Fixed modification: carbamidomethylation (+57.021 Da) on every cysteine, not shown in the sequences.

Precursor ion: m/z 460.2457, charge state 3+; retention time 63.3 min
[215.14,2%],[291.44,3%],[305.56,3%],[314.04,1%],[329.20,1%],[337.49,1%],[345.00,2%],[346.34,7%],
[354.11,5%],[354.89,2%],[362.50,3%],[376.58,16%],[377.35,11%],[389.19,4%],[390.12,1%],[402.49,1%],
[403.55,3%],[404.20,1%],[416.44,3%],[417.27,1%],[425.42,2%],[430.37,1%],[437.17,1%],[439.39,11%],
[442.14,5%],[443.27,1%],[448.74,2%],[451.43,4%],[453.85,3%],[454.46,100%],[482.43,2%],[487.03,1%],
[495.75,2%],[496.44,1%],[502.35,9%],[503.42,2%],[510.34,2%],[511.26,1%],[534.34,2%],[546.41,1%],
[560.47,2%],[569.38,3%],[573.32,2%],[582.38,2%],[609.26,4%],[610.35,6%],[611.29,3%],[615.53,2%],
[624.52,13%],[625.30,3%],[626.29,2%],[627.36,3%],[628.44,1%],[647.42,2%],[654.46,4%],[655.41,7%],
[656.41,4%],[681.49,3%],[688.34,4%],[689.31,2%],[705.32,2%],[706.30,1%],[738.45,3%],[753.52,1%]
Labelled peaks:
m/z 346.34: b6(2+)
m/z 389.19: y3
m/z 390.12: y3+i
m/z 439.39: b8(2+)
m/z 454.46: precursor-H2O(3+)
m/z 482.43: y8(2+)
m/z 495.75: b9(2+)
m/z 502.35: y4
m/z 503.42: y4+i
m/z 624.52: b11(2+)
m/z 688.34: y6
m/z 689.31: y6+i
Rank 1: SKAEFQDALEKL 0.99
Elemental formula: C61H99N15O21 | Mass error: +0.9 ppm | Share of listed intensity explained: 51% | Precursor neutral mass: 1377.715 Da | Residues whose order the peaks leave open: S1-E4, F5-Q6, D7-A8, E10-K11

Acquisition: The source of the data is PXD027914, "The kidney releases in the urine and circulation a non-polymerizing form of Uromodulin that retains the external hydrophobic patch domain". Taxonomy: Homo sapiens. Recorded for this sample: method: Orbitrap Fusion Lumos, chymotrypsin digest, CID. Proteins were cut into peptides with chymotrypsin. The technique used to fragment the peptides was CID. Fragment m/z values are accurate only to about 0.5.